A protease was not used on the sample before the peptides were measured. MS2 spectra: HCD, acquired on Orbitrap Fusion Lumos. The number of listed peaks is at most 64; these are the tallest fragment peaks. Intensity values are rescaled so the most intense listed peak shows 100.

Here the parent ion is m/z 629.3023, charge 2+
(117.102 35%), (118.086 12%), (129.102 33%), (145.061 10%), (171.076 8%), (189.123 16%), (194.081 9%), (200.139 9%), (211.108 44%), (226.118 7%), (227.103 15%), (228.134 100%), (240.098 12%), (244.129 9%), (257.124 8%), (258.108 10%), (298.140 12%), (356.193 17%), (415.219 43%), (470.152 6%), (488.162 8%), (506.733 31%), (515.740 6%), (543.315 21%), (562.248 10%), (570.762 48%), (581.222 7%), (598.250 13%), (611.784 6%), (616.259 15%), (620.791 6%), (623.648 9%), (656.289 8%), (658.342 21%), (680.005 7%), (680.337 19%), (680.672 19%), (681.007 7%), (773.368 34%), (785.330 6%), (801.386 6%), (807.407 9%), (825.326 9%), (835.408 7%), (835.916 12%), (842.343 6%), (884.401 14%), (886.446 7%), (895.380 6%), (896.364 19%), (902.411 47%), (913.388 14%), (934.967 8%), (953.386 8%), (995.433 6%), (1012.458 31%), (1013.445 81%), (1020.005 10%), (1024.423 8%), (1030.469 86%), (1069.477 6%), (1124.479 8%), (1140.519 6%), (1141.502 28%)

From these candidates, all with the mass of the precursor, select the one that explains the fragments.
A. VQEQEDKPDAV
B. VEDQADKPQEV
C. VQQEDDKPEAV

(C)
Series b and y, matched ions: 9 for A, 3 for B and 14 for C.

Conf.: near certain
Peak annotations: b2 at 228.134, y9 at 1030.469, y9-NH3 at 1013.445, b10^2 at 570.762, y8 at 902.411, b2-NH3 at 211.108, y4 at 415.219, y7 at 773.368, y9-H2O at 1012.458, y9-H2O^2 at 506.733, y10-NH3 at 1141.502, y5 at 543.315, y6 at 658.342, b3 at 356.193, y2 at 189.123, internal-PE at 227.103, y8-H2O at 884.401, internal-QE-H2O at 240.098, internal-PEA at 298.140, y1 at 118.086, b10-NH3^2 at 562.248, internal-QE at 258.108, internal-DK at 244.129, a2 at 200.139, internal-QEDD at 488.162, internal-QQ at 257.124, b9 at 1069.477, b10 at 1140.519, p-NH3^2 at 620.791, y9^2 at 515.740